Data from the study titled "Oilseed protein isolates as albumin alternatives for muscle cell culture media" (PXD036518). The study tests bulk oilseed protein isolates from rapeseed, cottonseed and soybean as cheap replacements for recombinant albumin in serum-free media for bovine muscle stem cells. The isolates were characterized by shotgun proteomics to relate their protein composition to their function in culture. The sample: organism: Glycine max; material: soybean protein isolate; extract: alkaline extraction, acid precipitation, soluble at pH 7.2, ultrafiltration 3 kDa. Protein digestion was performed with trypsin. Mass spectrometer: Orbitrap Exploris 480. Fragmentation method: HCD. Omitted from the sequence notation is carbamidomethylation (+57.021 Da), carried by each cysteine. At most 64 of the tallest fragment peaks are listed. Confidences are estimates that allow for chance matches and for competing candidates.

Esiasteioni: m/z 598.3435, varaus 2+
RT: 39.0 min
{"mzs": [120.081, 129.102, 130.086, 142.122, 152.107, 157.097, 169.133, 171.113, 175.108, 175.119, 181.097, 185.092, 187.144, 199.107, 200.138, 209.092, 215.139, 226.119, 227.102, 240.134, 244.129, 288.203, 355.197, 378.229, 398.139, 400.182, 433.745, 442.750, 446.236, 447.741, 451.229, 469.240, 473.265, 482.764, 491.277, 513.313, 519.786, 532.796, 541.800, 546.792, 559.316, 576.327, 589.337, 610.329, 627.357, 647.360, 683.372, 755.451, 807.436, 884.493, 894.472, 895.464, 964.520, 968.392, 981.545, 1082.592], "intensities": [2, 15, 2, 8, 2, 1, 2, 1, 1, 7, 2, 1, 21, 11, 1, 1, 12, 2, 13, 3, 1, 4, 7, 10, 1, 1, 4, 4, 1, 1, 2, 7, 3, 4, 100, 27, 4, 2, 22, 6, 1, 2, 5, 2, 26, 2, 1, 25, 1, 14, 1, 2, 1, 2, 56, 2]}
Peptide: ITPEKNPQLR
How sure: 99%
Elemental formula: C52H90N16O16
Precursor error: +0.3 ppm
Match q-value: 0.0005
Measured neutral mass: 1194.672 Da
Specificity: one end was not made by the enzyme
Residues whose order the peaks leave open: P7-Q8
Peak assignments: 175.119 -> y1+, 288.203 -> y2+, 513.313 -> y4+, 627.357 -> y5+, 755.451 -> y6+, 378.229 -> y6++, 884.493 -> y7+, 442.750 -> y7++, 981.545 -> y8+, 491.277 -> y8++, 1082.592 -> y9+, 541.800 -> y9++, 215.139 -> b2+, 683.372 -> b6+, 610.329 -> y5-NH3+, 433.745 -> y7-H2O++, 964.520 -> y8-NH3+, 482.764 -> y8-NH3++, 532.796 -> y9-H2O++, 446.236 -> b8-NH3++, 187.144 -> a2+, 589.337 -> prec-H2O++, 171.113 -> int TP-CO, 181.097 -> int TP-H2O, 199.107 -> int TP, 209.092 -> int PE-H2O, 226.119 -> int PQ, 227.102 -> int PE, 355.197 -> int PEK, 469.240 -> int PEKN